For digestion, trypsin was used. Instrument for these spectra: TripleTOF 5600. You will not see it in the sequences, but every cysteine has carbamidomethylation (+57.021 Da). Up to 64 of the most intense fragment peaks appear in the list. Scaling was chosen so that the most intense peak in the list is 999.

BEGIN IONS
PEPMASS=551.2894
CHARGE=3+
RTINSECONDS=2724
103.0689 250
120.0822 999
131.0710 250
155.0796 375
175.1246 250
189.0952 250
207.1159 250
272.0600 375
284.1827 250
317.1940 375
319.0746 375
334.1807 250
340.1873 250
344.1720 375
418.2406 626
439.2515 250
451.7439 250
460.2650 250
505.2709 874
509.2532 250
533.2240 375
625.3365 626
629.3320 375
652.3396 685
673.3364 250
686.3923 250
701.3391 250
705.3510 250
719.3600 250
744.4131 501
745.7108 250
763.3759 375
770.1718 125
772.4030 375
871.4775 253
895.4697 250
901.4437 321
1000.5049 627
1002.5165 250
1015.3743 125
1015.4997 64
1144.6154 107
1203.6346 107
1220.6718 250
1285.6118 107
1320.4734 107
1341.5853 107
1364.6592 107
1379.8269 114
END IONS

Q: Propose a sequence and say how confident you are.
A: WPELVFVEFSTAAR
Confidence: high

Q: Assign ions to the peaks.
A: 317.1940 [y3 +AAR] | 418.2406 [y4 +T] | 505.2709 [y5 +S] | 652.3396 [y6 +F] | 625.3365 [b5] | 772.4030 [b6 +F] | 871.4775 [b7 +V] | 1000.5049 [b8 +E] | 763.3759 [y7-H2O] | 744.4131 [a6] | 340.1873 [internal PEL] | 439.2515 [internal PELV] | 120.0822 [immonium F]

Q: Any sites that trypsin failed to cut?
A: No missed cleavages.

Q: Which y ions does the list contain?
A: y3, y4, y5 and y6.